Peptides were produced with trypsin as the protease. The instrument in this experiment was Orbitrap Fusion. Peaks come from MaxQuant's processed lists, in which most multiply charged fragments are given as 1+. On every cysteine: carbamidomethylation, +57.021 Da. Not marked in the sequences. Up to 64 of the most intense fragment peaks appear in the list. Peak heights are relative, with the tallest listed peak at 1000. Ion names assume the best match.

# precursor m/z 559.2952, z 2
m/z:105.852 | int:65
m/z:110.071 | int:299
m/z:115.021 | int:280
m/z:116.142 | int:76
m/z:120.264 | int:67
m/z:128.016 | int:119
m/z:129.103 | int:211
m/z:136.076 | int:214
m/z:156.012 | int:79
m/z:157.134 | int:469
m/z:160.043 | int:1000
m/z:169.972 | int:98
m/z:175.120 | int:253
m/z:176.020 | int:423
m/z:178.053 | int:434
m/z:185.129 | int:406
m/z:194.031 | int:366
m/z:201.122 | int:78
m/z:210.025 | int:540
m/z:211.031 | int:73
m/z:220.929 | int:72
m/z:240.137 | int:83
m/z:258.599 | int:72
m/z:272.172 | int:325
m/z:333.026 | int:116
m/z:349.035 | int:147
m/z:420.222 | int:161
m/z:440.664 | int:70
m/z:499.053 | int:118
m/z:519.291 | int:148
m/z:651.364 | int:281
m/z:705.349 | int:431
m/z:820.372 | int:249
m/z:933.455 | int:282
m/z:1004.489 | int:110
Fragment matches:
mz,ion
175.120,y1
420.222,y4
519.291,y5
705.349,y7
820.372,y8
933.455,y9
1004.489,y10
185.129,b2
157.134,a2
Best candidate: IALDGEVTSGR
Assignment confidence: high, 99%
Competing matches: none close
Modifications: none
Chemical formula: C46H80N14O18
Theoretical neutral mass: 1116.5775 Da
Intensity explained: 31%
Order not shown by the fragments: G5-E6, T8-G10